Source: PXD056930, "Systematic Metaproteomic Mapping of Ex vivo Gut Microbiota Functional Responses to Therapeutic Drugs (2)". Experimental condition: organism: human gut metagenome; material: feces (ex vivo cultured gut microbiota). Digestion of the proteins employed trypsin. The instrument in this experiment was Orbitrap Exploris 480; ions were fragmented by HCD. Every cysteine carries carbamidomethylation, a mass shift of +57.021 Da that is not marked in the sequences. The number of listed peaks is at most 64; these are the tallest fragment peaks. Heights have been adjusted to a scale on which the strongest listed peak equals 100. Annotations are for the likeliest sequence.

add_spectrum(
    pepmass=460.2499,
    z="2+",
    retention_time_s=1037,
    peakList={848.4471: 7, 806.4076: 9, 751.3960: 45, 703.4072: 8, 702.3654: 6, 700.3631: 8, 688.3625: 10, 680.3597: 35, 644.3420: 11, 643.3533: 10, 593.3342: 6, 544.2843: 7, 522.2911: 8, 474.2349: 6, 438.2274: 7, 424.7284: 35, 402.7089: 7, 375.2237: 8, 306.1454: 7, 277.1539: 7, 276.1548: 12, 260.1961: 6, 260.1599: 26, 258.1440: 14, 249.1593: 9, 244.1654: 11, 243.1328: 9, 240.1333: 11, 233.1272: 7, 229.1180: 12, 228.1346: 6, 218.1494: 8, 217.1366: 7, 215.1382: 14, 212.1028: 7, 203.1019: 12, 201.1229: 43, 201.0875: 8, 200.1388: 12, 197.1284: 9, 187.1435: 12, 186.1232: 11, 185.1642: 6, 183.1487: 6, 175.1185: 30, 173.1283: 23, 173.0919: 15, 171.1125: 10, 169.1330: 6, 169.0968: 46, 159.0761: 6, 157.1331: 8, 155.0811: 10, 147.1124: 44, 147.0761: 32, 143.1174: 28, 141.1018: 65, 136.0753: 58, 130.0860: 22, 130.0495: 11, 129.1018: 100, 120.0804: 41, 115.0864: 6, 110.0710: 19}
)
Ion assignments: 120.0804 is Imm-F, 129.1018 is y1-H2O, 130.0860 is y1-NH3, 141.1018 is a2, 147.1124 is y1, 169.0968 is b2, 240.1333 is b3, 258.1440 is y2-H2O, 276.1548 is y2, 306.1454 is int SAF, 375.2237 is y3, 424.7284 is y8 2+, 474.2349 is int PASAF, 522.2911 is y4, 593.3342 is y5, 644.3420 is b7, 680.3597 is y6, 751.3960 is y7, 848.4471 is y8
Call: APASAFVEK
Certainty: firm, 99%
Error: +4.5 ppm | Intensity explained: 47% | Backbone bonds with an ion: 8 of 8 | Order not fixed by the main ion series: none